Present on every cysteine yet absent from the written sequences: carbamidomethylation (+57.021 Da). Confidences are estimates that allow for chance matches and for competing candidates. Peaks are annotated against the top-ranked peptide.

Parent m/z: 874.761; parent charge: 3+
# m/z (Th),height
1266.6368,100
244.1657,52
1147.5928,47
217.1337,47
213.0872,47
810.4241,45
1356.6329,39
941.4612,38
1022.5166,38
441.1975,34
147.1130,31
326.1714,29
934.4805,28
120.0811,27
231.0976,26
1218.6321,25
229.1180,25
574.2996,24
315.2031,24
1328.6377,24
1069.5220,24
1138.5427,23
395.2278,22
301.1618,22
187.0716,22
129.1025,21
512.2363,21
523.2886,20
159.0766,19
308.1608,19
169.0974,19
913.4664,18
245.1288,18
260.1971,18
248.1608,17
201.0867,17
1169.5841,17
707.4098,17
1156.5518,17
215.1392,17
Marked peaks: 147.1130 y1 | 248.1608 y2 | 395.2278 y3 | 523.2886 y4 | 707.4098 y6 | 1022.5166 y9 | 1169.5841 y10 | 1266.6368 y11 | 301.1618 b3 | 810.4241 b10 | 941.4612 b11 | 1069.5220 b12 | 1156.5518 b13 | 1356.6329 b15 | 129.1025 y1-H2O | 1138.5427 b13-H2O | 913.4664 a11 | 1328.6377 a15 | 159.0766 internal-SA | 169.0974 internal-PA | 187.0716 internal-GE | 201.0867 internal-AE | 217.1337 internal-PF-CO | 245.1288 internal-PF | 120.0811 immonium F
Hits:
* GSRPAIGGGGMQSAEPFGEEALQFTK: near certain, 99%
Calculated mass: 2621.2544 Da | Intensity explained: 62% | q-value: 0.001 | Observed mass: 2621.261 Da

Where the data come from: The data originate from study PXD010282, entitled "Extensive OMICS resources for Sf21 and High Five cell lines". Organisms in this study: Spodoptera frugiperda and Trichoplusia ni. Sample conditions: strain: Sf21; material: cells; extract: tryptic peptides, high pH reversed-phase prefractionated; method: MaxQuant Andromeda peak list, HCD FTMS. Digest: trypsin. Peaks come from MaxQuant's processed lists, in which most multiply charged fragments are given as 1+.